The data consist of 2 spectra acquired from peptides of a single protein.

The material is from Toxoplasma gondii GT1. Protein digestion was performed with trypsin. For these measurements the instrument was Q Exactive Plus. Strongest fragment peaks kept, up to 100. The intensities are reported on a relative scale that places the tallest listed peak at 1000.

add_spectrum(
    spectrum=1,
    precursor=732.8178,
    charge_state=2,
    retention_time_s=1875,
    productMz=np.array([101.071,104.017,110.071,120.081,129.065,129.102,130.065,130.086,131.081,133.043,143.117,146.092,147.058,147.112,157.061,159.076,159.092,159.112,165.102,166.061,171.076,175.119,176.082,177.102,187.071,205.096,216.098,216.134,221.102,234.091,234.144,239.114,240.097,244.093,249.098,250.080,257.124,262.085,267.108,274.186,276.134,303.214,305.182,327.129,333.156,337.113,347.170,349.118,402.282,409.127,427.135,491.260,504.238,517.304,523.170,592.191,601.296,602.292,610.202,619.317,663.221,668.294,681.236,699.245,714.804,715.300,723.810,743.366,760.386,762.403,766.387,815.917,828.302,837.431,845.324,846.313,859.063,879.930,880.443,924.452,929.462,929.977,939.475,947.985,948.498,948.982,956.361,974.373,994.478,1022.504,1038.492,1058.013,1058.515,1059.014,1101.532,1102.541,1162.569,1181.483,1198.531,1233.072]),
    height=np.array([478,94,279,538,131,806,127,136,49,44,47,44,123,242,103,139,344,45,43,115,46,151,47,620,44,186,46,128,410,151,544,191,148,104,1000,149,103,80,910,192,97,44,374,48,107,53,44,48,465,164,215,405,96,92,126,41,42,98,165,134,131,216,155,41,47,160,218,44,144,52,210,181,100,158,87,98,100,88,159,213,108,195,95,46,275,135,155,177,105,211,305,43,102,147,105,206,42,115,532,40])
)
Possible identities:
#1 EHC[Carbamidomethyl]NSAFQWASK (prob. 99%)
Fragment matches: {"Q immonium": 101.071, "H immonium": 110.071, "F immonium": 120.081, "y1-H2O": 129.102, "y1-NH3": 130.086, "int(SA-CO)": 131.081, "C(cam) immonium": 133.043, "y1": 147.112, "int(SA)": 159.076, "W immonium": 159.092, "y2-H2O": 216.134, "y2": 234.144, "a2": 239.114, "b2-H2O": 249.098, "b2": 267.108, "int(FQ)": 276.134, "y3": 305.182, "int(AFQ)": 347.170, "b3-H2O": 409.127, "b3": 427.135, "y4": 491.260, "b4-H2O": 523.170, "y5-NH3": 602.292, "b5-H2O": 610.202, "y5": 619.317, "y11++": 668.294, "b6-H2O": 681.236, "b6": 699.245, "precursor-H2O++": 723.810, "y6": 766.387, "b7-H2O": 828.302, "y7": 837.431, "b7": 846.313, "y8": 924.452, "b8-H2O": 956.361, "b8": 974.373, "y9": 1038.492, "y10-NH3": 1181.483, "y10": 1198.531}

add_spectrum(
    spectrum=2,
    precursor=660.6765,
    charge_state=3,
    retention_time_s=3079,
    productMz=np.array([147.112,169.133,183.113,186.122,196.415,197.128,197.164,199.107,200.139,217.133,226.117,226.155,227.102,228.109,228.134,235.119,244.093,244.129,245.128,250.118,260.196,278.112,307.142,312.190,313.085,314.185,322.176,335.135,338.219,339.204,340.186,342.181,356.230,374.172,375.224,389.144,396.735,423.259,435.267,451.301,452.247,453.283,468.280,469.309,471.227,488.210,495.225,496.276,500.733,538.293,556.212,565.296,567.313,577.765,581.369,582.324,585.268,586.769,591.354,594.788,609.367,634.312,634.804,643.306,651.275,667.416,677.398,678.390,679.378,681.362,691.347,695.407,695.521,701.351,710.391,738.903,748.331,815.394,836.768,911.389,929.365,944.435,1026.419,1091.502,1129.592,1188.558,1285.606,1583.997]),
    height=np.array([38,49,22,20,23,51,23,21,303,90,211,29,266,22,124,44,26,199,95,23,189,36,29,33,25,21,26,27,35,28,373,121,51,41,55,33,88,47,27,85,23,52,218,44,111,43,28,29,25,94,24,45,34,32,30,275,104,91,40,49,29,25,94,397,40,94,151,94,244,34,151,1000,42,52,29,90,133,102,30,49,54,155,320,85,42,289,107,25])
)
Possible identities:
#1 NLKPEIPPFENYYDKL (prob. 99%)
Fragment matches: {"int(PE-CO)": 199.107, "a2": 200.139, "int(PF-CO)": 217.133, "int(KP)": 226.155, "int(PE)": 227.102, "b2": 228.134, "int(EN)": 244.093, "int(DK)": 244.129, "int(PF)": 245.128, "int(NY-CO)": 250.118, "y2": 260.196, "int(NY)": 278.112, "int(PEI-H2O)": 322.176, "b3-H2O": 338.219, "b3-NH3": 339.204, "int(PEI)": 340.186, "int(PPF)": 342.181, "b3": 356.230, "int(PFE)": 374.172, "y3": 375.224, "b7++": 396.735, "b4-H2O": 435.267, "b4": 453.283, "int(LKPE)": 468.280, "int(PPFE)": 471.227, "int(PFEN)": 488.210, "y4": 538.293, "b5-NH3": 565.296, "b5": 582.324, "int(PPFEN)": 585.268, "y9++": 594.788, "y10++": 643.306, "int(PFENY)": 651.275, "a6": 667.416, "b6-H2O": 677.398, "int(PEIPPF)": 681.362, "b6": 695.407, "y5": 701.351, "int(PPFENY)": 748.331, "y6": 815.394, "y7": 944.435, "y8": 1091.502, "y9": 1188.558, "y10": 1285.606}

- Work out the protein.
  Putative translation elongation factor 2 family protein (TGGT1_205470, A0A125YJ59).

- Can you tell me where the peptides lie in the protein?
  EHCNSAFQWASK (651-662), NLKPEIPPFENYYDKL (817-832).

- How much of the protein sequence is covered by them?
  The sequence coverage is 28 of 832 residues, equal to 3%.